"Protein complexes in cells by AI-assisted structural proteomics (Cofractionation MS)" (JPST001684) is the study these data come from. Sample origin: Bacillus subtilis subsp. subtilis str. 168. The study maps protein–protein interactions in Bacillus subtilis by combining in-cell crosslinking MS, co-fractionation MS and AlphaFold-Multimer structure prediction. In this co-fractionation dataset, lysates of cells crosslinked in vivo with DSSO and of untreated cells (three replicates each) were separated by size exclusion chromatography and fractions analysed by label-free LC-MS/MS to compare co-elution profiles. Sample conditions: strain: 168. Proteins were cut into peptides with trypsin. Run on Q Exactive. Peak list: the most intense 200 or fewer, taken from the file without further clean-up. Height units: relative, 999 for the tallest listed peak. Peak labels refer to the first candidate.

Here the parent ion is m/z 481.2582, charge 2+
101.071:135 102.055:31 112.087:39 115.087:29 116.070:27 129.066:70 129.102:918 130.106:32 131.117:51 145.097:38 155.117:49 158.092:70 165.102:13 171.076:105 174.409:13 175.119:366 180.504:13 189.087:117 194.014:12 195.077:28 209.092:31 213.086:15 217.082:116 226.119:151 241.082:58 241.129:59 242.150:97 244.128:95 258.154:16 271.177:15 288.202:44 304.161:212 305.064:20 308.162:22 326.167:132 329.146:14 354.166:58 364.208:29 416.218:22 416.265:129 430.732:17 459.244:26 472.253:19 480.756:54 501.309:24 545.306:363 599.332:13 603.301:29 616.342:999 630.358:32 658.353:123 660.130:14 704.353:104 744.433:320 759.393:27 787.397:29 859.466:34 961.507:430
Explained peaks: y1+ = 175.119; y2+ = 304.161; y5+ = 603.301; y6+ = 704.353; y7++ = 430.732; b2+ = 258.154; b4+ = 416.218; b6+ = 658.353; b7+ = 787.397; y1-NH3+ = 158.092; b2-NH3+ = 241.129; a6+ = 630.358; a7+ = 759.393; precursor-H2O++ = 472.253; precursor+ = 961.507; imm. E = 102.055; imm. R-NH3 = 112.087
Best candidate: TRTGIEER (almost certain, 99%)
Mods: none
Calculated monoisotopic mass: 960.4989 Da
Bond coverage: 6 of 7
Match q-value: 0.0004
Organism: Bacillus subtilis
Residues the ladder does not order: I5-E6